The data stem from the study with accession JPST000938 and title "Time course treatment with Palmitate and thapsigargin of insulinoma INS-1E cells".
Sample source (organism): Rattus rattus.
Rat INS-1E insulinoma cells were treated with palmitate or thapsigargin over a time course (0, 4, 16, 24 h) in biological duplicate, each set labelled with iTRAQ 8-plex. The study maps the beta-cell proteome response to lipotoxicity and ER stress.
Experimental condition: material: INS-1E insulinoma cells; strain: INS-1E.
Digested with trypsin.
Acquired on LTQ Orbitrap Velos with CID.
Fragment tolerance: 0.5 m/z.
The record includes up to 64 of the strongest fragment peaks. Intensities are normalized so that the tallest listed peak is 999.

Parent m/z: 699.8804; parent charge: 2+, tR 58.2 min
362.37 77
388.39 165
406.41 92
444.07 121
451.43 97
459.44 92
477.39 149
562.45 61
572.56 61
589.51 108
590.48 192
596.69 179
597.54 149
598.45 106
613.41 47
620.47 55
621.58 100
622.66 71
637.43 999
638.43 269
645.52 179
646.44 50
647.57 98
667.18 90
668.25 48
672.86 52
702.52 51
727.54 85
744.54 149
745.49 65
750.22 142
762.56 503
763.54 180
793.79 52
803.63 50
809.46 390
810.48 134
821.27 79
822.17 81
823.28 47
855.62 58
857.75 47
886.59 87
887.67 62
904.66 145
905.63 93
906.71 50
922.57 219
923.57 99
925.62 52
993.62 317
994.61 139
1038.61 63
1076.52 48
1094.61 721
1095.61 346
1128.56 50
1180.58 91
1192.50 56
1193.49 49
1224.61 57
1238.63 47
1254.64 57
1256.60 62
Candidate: [iTRAQ8plex]-TAIGDYLGER (99%)
Modifications: an iTRAQ 8-plex tag on the N-terminus | Chemical formula: C54[13C]7H99N16[15N]O20 | Precursor error: +0.4 ppm | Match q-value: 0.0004 | Residues whose order the peaks leave open: G8-E9
Fragment ions:
- 637.43: y5
- 762.56: b5
- 809.46: y7
- 993.62: y9
- 638.43: y5 M+1
- 922.57: y8
- 590.48: b3
- 763.54: b5 M+1
- 744.54: b5-H2O
- 477.39: b2
- 994.61: y9 M+1
- 810.48: y7 M+1
- 923.57: y8 M+1
- 647.57: b4
- 459.44: b2-H2O
- 406.41: b1
- 745.49: b5-H2O M+1
- 1038.61: b7
- 572.56: b3-H2O
- 562.45: a3
- 1224.61: b9
- 620.47: y5-NH3
- 925.62: b6